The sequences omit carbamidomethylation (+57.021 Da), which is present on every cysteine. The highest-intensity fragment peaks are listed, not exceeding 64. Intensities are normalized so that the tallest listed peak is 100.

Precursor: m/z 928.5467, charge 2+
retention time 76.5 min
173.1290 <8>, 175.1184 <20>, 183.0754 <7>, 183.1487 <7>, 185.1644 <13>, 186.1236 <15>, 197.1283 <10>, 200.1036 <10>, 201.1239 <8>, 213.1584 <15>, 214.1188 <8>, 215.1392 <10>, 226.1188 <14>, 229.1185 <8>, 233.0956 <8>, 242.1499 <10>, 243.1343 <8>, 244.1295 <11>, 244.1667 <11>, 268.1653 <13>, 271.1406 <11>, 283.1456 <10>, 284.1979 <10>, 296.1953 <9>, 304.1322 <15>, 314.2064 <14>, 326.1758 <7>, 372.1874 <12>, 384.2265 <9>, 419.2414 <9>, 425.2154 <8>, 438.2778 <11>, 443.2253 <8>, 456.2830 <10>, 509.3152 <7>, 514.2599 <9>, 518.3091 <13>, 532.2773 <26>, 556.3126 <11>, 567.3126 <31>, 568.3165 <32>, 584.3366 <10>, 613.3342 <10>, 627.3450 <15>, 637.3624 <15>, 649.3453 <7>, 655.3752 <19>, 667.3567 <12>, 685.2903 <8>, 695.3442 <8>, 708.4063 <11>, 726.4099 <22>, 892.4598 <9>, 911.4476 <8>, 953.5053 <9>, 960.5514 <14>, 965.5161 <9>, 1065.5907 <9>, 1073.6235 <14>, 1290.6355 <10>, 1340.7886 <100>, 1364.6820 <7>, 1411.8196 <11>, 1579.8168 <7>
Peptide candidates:
  VLTMAPGLITLEVVPFR	99%
PTMs: none | Theoretical neutral mass: 1855.0641 Da | Mass error: +7.9 ppm | Explained intensity: 35% | Bond coverage: 10 of 16 | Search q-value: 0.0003 | Residues whose order the peaks leave open: V1-L2, G7-L8, T10-V13, P15-F16
Fragment assignments:
173.1290 <8> unassigned, 175.1184 <20> y1, 183.0754 <7> unassigned, 183.1487 <7> unassigned, 185.1644 <13> a2, 186.1236 <15> unassigned, 197.1283 <10> unassigned, 200.1036 <10> unassigned, 201.1239 <8> unassigned, 213.1584 <15> b2, 214.1188 <8> unassigned, 215.1392 <10> unassigned, 226.1188 <14> int. APG, 229.1185 <8> unassigned, 233.0956 <8> unassigned, 242.1499 <10> unassigned, 243.1343 <8> unassigned, 244.1295 <11> unassigned, 244.1667 <11> unassigned, 268.1653 <13> int. PGL, 271.1406 <11> unassigned, 283.1456 <10> unassigned, 284.1979 <10> int. GLI, 296.1953 <9> b3-H2O, 304.1322 <15> int. TMA, 314.2064 <14> b3, 326.1758 <7> unassigned, 372.1874 <12> unassigned, 384.2265 <9> unassigned, 419.2414 <9> y3, 425.2154 <8> unassigned, 438.2778 <11> unassigned, 443.2253 <8> unassigned, 456.2830 <10> unassigned, 509.3152 <7> unassigned, 514.2599 <9> unassigned, 518.3091 <13> y4, 532.2773 <26> unassigned, 556.3126 <11> unassigned, 567.3126 <31> unassigned, 568.3165 <32> unassigned, 584.3366 <10> unassigned, 613.3342 <10> b6, 627.3450 <15> unassigned, 637.3624 <15> unassigned, 649.3453 <7> unassigned, 655.3752 <19> unassigned, 667.3567 <12> unassigned, 685.2903 <8> unassigned, 695.3442 <8> unassigned, 708.4063 <11> unassigned, 726.4099 <22> unassigned, 892.4598 <9> unassigned, 911.4476 <8> unassigned, 953.5053 <9> unassigned, 960.5514 <14> y8, 965.5161 <9> unassigned, 1065.5907 <9> unassigned, 1073.6235 <14> y9, 1290.6355 <10> unassigned, 1340.7886 <100> y12, 1364.6820 <7> unassigned, 1411.8196 <11> y13, 1579.8168 <7> unassigned

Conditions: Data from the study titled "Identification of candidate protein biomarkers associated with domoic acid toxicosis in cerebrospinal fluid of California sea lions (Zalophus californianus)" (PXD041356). Sample: Zalophus californianus. Recorded for this sample: material: cerebrospinal fluid; setting: stranded animals in rehabilitation, collected post-mortem. Proteins were cut into peptides with trypsin. Spectra were acquired on Orbitrap Fusion Lumos.